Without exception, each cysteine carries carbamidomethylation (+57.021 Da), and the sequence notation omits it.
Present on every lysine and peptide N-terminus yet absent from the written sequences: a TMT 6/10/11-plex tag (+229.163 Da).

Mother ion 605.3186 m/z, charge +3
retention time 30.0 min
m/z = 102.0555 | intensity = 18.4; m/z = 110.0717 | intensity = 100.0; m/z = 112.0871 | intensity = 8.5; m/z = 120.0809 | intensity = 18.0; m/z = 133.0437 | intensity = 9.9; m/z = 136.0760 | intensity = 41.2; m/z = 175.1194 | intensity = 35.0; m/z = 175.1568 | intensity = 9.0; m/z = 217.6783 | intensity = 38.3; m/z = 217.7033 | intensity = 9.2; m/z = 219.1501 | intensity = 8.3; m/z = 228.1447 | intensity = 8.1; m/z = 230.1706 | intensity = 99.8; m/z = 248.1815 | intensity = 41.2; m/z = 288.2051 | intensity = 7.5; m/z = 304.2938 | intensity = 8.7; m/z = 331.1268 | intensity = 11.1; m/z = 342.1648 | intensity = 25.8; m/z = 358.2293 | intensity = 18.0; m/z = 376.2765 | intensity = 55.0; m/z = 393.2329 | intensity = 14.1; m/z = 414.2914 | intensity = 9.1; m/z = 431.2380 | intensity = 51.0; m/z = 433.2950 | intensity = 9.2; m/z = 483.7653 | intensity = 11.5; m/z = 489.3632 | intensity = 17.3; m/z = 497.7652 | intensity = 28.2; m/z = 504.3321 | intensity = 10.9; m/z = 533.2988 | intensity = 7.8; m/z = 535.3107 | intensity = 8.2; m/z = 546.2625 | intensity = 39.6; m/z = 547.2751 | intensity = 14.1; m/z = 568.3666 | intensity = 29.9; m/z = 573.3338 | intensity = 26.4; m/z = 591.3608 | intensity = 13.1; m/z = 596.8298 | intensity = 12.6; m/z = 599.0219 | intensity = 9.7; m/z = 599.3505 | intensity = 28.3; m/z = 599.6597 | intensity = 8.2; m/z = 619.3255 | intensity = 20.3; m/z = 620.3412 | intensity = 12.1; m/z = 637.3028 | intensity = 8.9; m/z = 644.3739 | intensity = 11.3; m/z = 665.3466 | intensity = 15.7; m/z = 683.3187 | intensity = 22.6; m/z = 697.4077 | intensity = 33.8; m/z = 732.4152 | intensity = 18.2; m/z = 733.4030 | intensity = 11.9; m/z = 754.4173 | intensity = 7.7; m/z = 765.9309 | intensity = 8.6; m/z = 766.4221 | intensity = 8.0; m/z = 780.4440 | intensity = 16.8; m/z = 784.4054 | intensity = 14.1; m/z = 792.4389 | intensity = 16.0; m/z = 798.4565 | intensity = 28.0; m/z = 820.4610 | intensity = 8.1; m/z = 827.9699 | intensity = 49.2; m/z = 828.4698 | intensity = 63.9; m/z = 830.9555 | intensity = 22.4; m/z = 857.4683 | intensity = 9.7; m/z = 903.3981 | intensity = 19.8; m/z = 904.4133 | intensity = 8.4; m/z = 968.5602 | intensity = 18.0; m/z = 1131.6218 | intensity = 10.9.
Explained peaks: 102.0555 [Imm-E] | 110.0717 [Imm-H] | 112.0871 [Imm-R-NH3] | 136.0760 [Imm-Y] | 175.1194 [y1] | 230.1706 [tag ion] | 342.1648 [y6++] | 358.2293 [b2] | 431.2380 [y4] | 546.2625 [y5] | 568.3666 [b4] | 683.3187 [y6] | 697.4077 [b5] | 780.4440 [b6-H2O] | 798.4565 [b6] | 903.3981 [y8] | 968.5602 [b8] | 1131.6218 [b9]
Best hit: GAPIETLGYHN(deam)AANR - 95%; alternatively GAPIETLGYHNAAN(deam)R - 5%
PTMs: deamidation on N11
Chemical formula: C76[13C]4H125N22[15N]O25
Calculated mass: 1812.9322 Da
Explained intensity: 45%
Cleavages seen: 10 of 14
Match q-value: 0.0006
Precursor neutral mass: 1812.934 Da
Stretches of unproven order: G1-A2, P3-I4, A12-N14

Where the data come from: Species sampled: Rattus norvegicus. The sample: material: adenohypophysis; multiplexed conditions: negative control and GnRH (gonadorelin) treated. Digest: trypsin. For these measurements the instrument was Q Exactive HF and fragmentation was done by HCD.